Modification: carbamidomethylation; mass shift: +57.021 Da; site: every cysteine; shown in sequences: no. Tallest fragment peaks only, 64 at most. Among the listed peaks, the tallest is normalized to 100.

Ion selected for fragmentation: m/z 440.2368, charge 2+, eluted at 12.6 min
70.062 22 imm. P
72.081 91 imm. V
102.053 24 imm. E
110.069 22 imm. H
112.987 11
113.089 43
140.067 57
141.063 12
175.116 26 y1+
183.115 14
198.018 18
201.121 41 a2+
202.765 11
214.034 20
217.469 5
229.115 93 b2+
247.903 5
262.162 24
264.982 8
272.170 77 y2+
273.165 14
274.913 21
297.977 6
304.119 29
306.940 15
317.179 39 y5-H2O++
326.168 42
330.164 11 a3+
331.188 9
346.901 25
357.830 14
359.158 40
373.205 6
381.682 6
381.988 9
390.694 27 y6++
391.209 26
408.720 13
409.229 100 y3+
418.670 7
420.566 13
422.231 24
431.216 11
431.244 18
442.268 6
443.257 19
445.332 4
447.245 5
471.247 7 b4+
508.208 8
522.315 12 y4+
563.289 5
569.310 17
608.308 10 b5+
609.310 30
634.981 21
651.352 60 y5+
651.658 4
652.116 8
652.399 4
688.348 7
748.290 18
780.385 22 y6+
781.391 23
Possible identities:
  VEEIHPR [confident, 99%]
Formula: C38H62N12O12
Precursor error: -2.2 ppm
Matched intensity: 48%
Measured neutral mass: 878.459 Da

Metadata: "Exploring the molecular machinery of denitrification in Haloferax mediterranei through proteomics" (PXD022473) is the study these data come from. In terms of species, the sample is from Haloferax mediterranei ATCC 33500. The study characterises the membrane proteome of the haloarchaeon Haloferax mediterranei grown anaerobically with nitrate (denitrifying conditions). Membranes were solubilised with Triton X-100 into micelles, which were enriched for denitrification enzymes by two anion-exchange chromatography steps, and the crude extract and eluates were analysed by LC-MS/MS. Conditions of this sample: strain: R-4 (ATCC 33500); material: membrane fraction (detergent micelles); genotype: wild type; treatment: anaerobic with 50 mM nitrate (denitrifying); time: 6 days anaerobic incubation; medium: 20% salt water with 0.5% yeast extract; extract: Triton X-100 solubilised membrane proteins; method: reversed-phase peptide LC, positive ESI QTOF, Auto MS/MS. Protein cleavage by trypsin. Tandem mass spectra were obtained by CID.